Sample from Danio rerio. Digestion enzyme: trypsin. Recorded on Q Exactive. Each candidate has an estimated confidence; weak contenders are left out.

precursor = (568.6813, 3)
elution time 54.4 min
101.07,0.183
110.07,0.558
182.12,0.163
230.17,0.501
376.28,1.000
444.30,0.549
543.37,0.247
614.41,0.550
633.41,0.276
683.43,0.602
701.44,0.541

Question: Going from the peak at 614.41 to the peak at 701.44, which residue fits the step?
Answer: The step is 87.03; serine (S) has residue mass 87.03 and matches it.

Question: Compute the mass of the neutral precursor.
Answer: Taking the proton mass 1.00728 off the m/z and then multiplying by 3 gives 1703.022 Da.

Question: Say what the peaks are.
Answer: 376.28: y1 | 633.41: y4 | 444.30: b2 | 543.37: b3 | 614.41: b4 | 701.44: b5 | 683.43: b5-H2O | 101.07: imm. Q | 230.17: tag ion

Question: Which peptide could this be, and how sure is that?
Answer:
1) [TMT6plex]-LTVASLQESGLK[TMT6plex] (confidence 0.99)

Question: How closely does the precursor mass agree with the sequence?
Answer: Theoretical m/z = 568.6818, thus error = -0.8 ppm.

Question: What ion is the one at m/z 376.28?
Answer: Ion: y1. m/z: 376.28. Corresponds to the last residue (K), charge 1+.